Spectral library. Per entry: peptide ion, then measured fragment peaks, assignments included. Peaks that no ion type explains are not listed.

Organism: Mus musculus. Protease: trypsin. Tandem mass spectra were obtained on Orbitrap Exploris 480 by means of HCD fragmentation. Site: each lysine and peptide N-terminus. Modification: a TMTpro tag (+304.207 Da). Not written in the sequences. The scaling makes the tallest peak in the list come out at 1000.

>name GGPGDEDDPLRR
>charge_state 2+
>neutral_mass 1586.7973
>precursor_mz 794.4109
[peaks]
175.120=724 y1
331.223=56 y2
362.238=107 b1
367.247=119 PLR internal
419.260=48 b2
514.182=55 PGDED internal
523.349=57 y4-H2O
524.333=356 y4-NH3
541.361=1000 y4
639.361=96 y5-NH3
656.387=199 y5
688.362=241 b5
707.354=60 b11^2+
785.900=109 prec-NH3^2+
786.401=172 prec-NH3^2+ iso1
900.458=89 y7
932.436=188 b7
1029.456=70 b8-H2O
1047.462=712 b8
1413.702=96 b11
P(correct): 0.99

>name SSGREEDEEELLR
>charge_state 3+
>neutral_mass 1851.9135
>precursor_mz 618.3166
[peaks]
158.094=199 y1-NH3
175.120=1000 y1
241.084=51 EE-H2O internal
245.079=44 ED internal
259.094=58 EE internal
271.179=147 y2-NH3
288.205=125 y2
305.216=71 whole tag
346.706=64 b4^2+
392.249=64 b1
401.290=273 y3
479.282=61 b2
530.334=283 y4
533.265=347 b7^2+
536.303=58 b3
597.786=141 b8^2+
612.312=68 prec-H2O^3+
659.377=280 y5
662.308=181 b9^2+
675.380=169 b4-NH3
726.830=533 b10^2+
770.411=92 y6-H2O
783.372=259 b11^2+
788.420=571 y6
804.422=89 b5-NH3
839.908=77 b12^2+
903.448=277 y7
1014.482=72 y8-H2O
1032.492=182 y8
1143.524=74 y9-H2O
1161.536=234 y9
1357.634=50 y11-NH3
1444.662=58 y12-NH3
1452.654=51 b10
P(correct): 0.99